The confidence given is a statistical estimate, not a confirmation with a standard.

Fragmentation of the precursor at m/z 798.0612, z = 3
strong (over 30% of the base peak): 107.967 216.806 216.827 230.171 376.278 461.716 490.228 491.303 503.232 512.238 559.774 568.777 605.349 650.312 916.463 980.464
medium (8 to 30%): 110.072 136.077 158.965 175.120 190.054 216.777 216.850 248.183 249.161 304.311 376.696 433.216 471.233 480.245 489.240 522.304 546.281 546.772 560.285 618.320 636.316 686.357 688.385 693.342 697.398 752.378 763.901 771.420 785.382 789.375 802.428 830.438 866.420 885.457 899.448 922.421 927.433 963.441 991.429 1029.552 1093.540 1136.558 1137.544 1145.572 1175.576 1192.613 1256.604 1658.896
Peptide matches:
  [Acetyl]-M[Oxidation]DIRPNHTIYINNM[Oxidation]NDK[TMT6plex] (high, 99%)
Molecular formula: C98[13C]4H163N28[15N]O33S2
Explained intensity: 54%
Cleavages seen: 11 of 16
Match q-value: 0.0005
Measured neutral mass: 2391.162 Da
Peak assignments:
- 110.072: imm H
- 136.077: imm Y
- 190.054: b1
- 230.171: tag ion
- 376.278: y1
- 376.696: y4 2+
- 461.716: b7 2+
- 491.303: y2
- 503.232: b8-H2O 2+
- 512.238: b8 2+
- 559.774: b9-H2O 2+
- 568.777: b9 2+
- 605.349: y3
- 650.312: b10 2+
- 688.385: y4-CH4SO
- 752.378: y4
- 802.428: y5-CH4SO
- 866.420: y5
- 922.421: b7
- 963.441: y6-NH3
- 980.464: y6
- 1029.552: y7-CH4SO
- 1093.540: y7
- 1136.558: b9
- 1192.613: y8-CH4SO
- 1256.604: y8

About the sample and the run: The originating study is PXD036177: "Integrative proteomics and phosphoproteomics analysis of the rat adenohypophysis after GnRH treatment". Origin (species): Rattus norvegicus. Sample details: material: adenohypophysis; multiplexed conditions: negative control and GnRH (gonadorelin) treated. Enzymatic digestion was performed using trypsin. The measurements used Q Exactive HF as the mass spectrometer and HCD for fragmentation.